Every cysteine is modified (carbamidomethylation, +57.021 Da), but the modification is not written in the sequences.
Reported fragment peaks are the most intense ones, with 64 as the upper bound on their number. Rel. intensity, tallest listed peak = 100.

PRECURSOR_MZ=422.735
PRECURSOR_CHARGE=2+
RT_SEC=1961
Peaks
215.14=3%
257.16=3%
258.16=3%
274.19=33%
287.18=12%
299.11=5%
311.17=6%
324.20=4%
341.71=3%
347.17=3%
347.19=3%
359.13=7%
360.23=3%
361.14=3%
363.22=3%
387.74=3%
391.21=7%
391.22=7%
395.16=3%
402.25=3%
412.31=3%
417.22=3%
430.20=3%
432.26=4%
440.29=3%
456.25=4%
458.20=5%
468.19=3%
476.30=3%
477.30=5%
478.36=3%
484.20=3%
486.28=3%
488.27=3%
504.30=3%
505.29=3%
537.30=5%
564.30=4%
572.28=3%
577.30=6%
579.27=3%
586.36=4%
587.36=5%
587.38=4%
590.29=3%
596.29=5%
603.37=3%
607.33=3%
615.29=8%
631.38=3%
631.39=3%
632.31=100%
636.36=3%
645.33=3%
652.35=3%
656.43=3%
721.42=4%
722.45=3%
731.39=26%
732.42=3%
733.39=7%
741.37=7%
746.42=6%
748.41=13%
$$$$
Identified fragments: 274.19 (y2); 632.31 (y5); 731.39 (y6); 456.25 (b4); 257.16 (y2-NH3); 615.29 (y5-NH3); 652.35 (b6-H2O); 359.13 (int GWD); 458.20 (int VGWD)
Rank 1: LVGWDVR
Probability: 0.90
Alternative assignments: nothing close
Formula: C39H61N11O10; Calculated monoisotopic mass: 843.4603 Da; Share of listed intensity explained: 46%; Cleavages seen: 4 of 6; Organism: Caulobacter vibrioides

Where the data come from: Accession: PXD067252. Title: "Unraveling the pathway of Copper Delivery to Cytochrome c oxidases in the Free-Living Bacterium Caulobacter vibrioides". Species: Caulobacter vibrioides NA1000. Conditions of this sample: strain: NA1000; material: whole cells. The digesting enzyme was trypsin. The spectra were recorded on timsTOF Pro.